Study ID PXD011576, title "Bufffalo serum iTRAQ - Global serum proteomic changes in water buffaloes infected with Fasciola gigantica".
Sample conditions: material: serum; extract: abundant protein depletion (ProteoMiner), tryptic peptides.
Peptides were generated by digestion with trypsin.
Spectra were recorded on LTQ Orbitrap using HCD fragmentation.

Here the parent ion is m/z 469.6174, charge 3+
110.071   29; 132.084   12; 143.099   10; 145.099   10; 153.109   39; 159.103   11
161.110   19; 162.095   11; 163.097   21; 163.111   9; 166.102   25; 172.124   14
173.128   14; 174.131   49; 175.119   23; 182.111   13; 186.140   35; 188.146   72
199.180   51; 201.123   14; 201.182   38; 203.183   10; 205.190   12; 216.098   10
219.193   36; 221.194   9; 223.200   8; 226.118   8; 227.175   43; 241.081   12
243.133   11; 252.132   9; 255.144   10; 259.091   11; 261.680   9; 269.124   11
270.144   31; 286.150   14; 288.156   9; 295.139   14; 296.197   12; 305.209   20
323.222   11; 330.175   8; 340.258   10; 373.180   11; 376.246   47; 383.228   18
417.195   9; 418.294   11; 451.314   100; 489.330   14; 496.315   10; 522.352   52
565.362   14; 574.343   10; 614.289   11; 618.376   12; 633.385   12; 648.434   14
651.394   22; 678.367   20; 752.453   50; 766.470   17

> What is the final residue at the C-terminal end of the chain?
K, that is, lysine.

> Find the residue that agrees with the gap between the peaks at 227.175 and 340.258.
With a residue mass of 113.084, leucine or isoleucine (L/I) matches the gap of 113.083.

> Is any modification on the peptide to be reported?
Yes. Present: an iTRAQ 8-plex tag on K10.

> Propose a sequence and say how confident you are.
LLLSSLEEAK(+304.21), probability 99%

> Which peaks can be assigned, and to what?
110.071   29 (unknown); 132.084   12 (unknown); 143.099   10 (unknown); 145.099   10 (unknown); 153.109   39 (unknown); 159.103   11 (unknown)
161.110   19 (unknown); 162.095   11 (unknown); 163.097   21 (unknown); 163.111   9 (unknown); 166.102   25 (unknown); 172.124   14 (unknown)
173.128   14 (unknown); 174.131   49 (unknown); 175.119   23 (unknown); 182.111   13 (unknown); 186.140   35 (unknown); 188.146   72 (unknown)
199.180   51 (a2); 201.123   14 (unknown); 201.182   38 (unknown); 203.183   10 (unknown); 205.190   12 (unknown); 216.098   10 (unknown)
219.193   36 (unknown); 221.194   9 (unknown); 223.200   8 (unknown); 226.118   8 (unknown); 227.175   43 (b2); 241.081   12 (unknown)
243.133   11 (unknown); 252.132   9 (unknown); 255.144   10 (unknown); 259.091   11 (unknown); 261.680   9 (y2²⁺); 269.124   11 (unknown)
270.144   31 (internal-LSS-H2O); 286.150   14 (unknown); 288.156   9 (internal-LSS); 295.139   14 (unknown); 296.197   12 (unknown); 305.209   20 (tag ion)
323.222   11 (unknown); 330.175   8 (unknown); 340.258   10 (b3); 373.180   11 (unknown); 376.246   47 (unknown); 383.228   18 (unknown)
417.195   9 (internal-SSLE); 418.294   11 (unknown); 451.314   100 (y1); 489.330   14 (unknown); 496.315   10 (b5-H2O); 522.352   52 (y2)
565.362   14 (unknown); 574.343   10 (unknown); 614.289   11 (unknown); 618.376   12 (unknown); 633.385   12 (y3-H2O); 648.434   14 (unknown)
651.394   22 (y3); 678.367   20 (unknown); 752.453   50 (unknown); 766.470   17 (unknown)

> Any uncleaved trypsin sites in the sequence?
No, none.